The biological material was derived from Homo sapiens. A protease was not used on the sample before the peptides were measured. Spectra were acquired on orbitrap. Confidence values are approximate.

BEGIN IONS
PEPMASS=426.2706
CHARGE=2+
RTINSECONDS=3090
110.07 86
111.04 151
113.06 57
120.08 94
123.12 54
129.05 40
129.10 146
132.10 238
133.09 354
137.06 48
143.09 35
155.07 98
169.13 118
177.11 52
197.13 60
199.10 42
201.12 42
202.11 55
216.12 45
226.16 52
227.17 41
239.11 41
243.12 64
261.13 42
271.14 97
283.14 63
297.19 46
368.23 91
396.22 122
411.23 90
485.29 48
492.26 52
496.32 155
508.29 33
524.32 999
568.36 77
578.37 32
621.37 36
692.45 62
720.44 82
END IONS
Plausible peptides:
* KPAGGIPVL (confident)
Elemental formula: C40H70N10O10
Monoisotopic mass: 850.5276 Da
Precursor mass error: -1.2 ppm
Backbone bonds with an ion: 6 of 8
Neutral mass: 850.527 Da
Order taken from the database: K1-P2
Ions assigned:
y1 +L	132.10
b2 +KP	226.16
b3 +A	297.19
b5 +GG	411.23
b6 +I	524.32
b7 +P	621.37
b8 +V	720.44
a6	496.32
a8	692.45
PAGG internal	283.14
PAGGI internal	396.22